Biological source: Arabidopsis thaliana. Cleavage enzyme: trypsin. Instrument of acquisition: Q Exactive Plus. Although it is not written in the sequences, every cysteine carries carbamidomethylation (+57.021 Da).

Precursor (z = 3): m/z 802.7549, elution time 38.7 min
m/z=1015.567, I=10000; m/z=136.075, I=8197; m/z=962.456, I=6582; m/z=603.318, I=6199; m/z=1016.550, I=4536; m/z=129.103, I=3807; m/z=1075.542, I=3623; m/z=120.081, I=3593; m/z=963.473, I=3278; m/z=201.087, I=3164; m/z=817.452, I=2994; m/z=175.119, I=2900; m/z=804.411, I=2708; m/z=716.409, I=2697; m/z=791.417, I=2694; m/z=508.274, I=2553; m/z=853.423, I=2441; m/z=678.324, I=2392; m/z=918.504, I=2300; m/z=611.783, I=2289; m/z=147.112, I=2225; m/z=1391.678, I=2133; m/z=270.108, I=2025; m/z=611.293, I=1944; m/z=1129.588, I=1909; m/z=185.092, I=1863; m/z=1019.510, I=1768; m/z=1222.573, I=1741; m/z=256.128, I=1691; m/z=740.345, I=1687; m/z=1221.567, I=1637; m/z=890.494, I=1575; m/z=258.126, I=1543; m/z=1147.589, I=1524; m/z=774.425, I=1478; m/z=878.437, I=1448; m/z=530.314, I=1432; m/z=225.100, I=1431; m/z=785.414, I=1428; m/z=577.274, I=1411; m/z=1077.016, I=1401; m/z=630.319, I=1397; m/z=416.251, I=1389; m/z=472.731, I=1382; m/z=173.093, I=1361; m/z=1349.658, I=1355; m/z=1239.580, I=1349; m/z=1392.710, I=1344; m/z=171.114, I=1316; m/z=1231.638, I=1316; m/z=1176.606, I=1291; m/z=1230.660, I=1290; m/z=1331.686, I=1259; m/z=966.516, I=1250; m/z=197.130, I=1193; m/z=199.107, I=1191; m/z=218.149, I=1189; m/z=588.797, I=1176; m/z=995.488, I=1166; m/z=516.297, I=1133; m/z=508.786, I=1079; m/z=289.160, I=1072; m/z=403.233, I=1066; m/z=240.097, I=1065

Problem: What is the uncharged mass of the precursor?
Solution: Evaluating 3 × (m/z − 1.00728) gives 2405.243 Da.

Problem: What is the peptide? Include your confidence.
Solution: RGLFQSDSALTTNPTTLSNINR
Match probability: 0.99

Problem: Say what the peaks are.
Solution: y1 at 175.12, y2 at 289.16, y4 at 516.30, y5 at 603.32, y6 at 716.41, y7 at 817.45, y8 at 918.50, y9 at 1015.57, y9++ at 508.27, y10 at 1129.59, y11 at 1230.66, y12 at 1331.69, b7 at 804.41, b9 at 962.46, b10 at 1075.54, b11 at 1176.61, b11++ at 588.80, b13 at 1391.68, b9-H2O++ at 472.73, b12-H2O++ at 630.32, int. GL at 171.11, int. PT at 199.11, imm. F at 120.08

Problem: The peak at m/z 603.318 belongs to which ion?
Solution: The ion observed at m/z 603.318 is y5. It represents the last 5 residues (SNINR), charge 1+.

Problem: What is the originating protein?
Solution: Peroxidase 3 (PER3, O23044), residues 263 to 284; number of other genes with the same peptide: 2.

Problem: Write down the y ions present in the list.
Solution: y1, y2, y4, y5, y6, y7, y8, y9, y10, y11 and y12.